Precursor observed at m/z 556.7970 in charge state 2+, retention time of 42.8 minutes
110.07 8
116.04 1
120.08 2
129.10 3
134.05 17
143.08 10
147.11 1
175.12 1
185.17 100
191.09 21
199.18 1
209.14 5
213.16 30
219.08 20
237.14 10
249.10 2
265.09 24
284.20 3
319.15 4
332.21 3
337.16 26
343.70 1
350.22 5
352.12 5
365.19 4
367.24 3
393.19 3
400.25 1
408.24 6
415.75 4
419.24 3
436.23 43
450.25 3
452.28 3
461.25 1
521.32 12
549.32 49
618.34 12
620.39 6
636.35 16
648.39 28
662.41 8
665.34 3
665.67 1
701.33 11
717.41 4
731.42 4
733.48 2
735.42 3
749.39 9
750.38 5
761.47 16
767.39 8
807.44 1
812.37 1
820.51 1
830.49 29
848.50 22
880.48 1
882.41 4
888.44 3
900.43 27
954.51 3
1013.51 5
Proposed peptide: VIAQHVLSMD
Match confidence: 0.99
PTMs: none
Precursor error: +8.9 ppm
Residues the ladder does not order: none
What each peak is: imm(H) 110.07, y1-H2O 116.04, y1 134.05, a2 185.17, int(SM-CO) 191.09, int(HV-CO) 209.14, b2 213.16, int(SM) 219.08, int(HV) 237.14, y2 265.09, b3 284.20, int(AQH) 337.16, int(HVL) 350.22, y3 352.12, int(QHV) 365.19, b8-H2O++ 415.75, int(AQHV) 436.23, int(IAQH) 450.25, a5 521.32, b5 549.32, a6 620.39, b6 648.39, y6 701.33, a7 733.48, b7 761.47, y7-NH3 812.37, a8 820.51, b8-H2O 830.49, b8 848.50, y8-H2O 882.41, y8 900.43, y9 1013.51

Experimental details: The sample was prepared from Homo sapiens. MS/MS fragmentation: HCD.